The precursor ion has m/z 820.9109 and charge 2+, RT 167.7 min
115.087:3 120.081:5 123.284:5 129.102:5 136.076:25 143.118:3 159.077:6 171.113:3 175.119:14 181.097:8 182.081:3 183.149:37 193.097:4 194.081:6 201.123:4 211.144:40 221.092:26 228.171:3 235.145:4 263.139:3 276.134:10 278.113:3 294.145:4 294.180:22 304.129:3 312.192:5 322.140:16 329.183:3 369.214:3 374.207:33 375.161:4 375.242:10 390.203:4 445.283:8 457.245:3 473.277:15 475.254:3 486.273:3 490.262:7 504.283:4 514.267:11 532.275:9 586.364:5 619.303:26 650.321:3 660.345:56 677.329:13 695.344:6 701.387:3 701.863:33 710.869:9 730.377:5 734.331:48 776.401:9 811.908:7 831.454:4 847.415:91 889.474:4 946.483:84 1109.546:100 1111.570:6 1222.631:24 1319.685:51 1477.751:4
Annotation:
y1	175.119
y4	490.262
y5	619.303
y6	734.331
y7	847.415
y8	946.483
y9	1109.546
y10	1222.631
y11	1319.685
y11++	660.345
y12++	710.869
y13	1477.751
b2	221.092
b3	322.140
b5	532.275
b6	695.344
y12-H2O++	701.863
y13-H2O++	730.377
b3-H2O	304.129
b5-H2O	514.267
b6-H2O	677.329
b7-H2O	776.401
b8-H2O	889.474
a2	193.097
a3	294.145
a5	504.283
prec-H2O++	811.908
internal GT	159.077
internal PL-CO	183.149
internal TV	201.123
internal PL	211.144
internal YV-CO	235.145
internal YV	263.139
internal TPL-H2O	294.180
internal TPL	312.192
internal GTPL	369.214
internal PLY	374.207
internal PLYV	473.277
internal TPLY	475.254
internal PLYVLD	701.387
imm(Y)	136.076
Proposed peptide: YGTPLYVLDEDTVR, 99%
PTMs: none
Chemical formula: C74H113N17O25
Theoretical neutral mass: 1639.8094 Da
Intensity explained: 89%
Bond coverage: 11 of 13
Neutral mass: 1639.807 Da

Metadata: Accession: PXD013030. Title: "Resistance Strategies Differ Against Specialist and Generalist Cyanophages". Sample details: organism: Synechococcus; treatment: cyanophage infection. Proteins were proteolysed with trypsin. Fragmentation was carried out by HCD, with Q Exactive as the instrument.